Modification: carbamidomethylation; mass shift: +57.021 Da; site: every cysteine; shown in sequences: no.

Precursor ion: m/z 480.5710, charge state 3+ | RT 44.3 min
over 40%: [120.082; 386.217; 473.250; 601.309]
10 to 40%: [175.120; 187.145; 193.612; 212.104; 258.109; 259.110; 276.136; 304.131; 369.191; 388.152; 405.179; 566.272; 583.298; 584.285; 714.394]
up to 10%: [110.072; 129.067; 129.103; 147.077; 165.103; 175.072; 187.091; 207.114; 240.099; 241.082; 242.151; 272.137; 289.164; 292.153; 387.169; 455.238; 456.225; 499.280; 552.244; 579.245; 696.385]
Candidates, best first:
1. SSFQEFLQSPNR [99%]
Modifications: none
Elemental formula: C63H94N18O21
Calculated monoisotopic mass: 1438.6841 Da
Matched intensity: 81%
Bonds covered: 8 of 11
Taxon: Homo sapiens
Matched peaks:
120.08  immonium F
147.08  a2
175.07  b2
175.12  y1
193.61  y3++
212.10  int. PN
240.10  int. QE-H2O
242.15  int. LQ
258.11  int. QE
272.14  y2-NH3
276.14  int. FQ
289.16  y2
292.15  y5-H2O++
304.13  b3-H2O
369.19  y3-NH3
386.22  y3
387.17  int. FQE-H2O
405.18  int. FQE
455.24  y4-H2O
456.23  y4-NH3
473.25  y4
579.25  b5
583.30  y5-H2O
584.29  y5-NH3
601.31  y5
696.39  y6-H2O
714.39  y6

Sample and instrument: The sample material stems from Homo sapiens. Fragmented by HCD.